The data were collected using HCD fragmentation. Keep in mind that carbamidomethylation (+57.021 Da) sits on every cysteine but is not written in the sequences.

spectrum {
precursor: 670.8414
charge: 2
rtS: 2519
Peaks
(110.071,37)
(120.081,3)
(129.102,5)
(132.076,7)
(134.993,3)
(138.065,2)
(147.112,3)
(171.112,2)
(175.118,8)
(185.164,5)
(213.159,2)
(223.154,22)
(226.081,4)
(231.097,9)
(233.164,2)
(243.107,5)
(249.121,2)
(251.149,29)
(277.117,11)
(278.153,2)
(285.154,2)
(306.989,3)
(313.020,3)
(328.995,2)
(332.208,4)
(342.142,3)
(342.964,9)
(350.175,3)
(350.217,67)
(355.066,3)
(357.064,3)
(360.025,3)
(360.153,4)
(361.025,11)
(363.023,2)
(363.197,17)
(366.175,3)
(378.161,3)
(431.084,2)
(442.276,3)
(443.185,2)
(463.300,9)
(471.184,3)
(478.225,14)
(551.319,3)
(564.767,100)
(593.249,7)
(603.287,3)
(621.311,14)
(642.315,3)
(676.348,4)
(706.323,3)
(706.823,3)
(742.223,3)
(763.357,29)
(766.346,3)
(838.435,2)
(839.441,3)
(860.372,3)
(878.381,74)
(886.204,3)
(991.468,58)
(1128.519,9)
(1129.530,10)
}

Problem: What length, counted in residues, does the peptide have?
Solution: Length: 12 residues.

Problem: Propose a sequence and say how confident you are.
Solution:
  VLHIDGLDDTSR, confident, 99%

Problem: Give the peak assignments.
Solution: y1 +R (175.118), y3 +TS (363.197), y4 +D (478.225), y5 +D (593.249), y6 +L (706.323), y7 +G (763.357), y8 +D (878.381), y9 +I (991.468), y10 +H (1128.519), y10²⁺ (564.767), y11²⁺ +L (621.311), b2 +VL (213.159), b3 +H (350.217), b4 +I (463.300), y8-H2O (860.372), b3-H2O (332.208), a2 (185.164), int(GL) (171.112), int(LH-CO) (223.154), int(LH) (251.149), int(HID) (366.175), imm(H) (110.071), y10 M+1 (1129.530)

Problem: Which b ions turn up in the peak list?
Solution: b2, b3 and b4.

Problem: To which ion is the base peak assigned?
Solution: The annotation at m/z 564.767 is y10²⁺, which stands for the last 10 residues (HIDGLDDTSR), charge 2+.

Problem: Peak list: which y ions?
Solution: y1, y3, y4, y5, y6, y7, y8, y9, y10 and y11.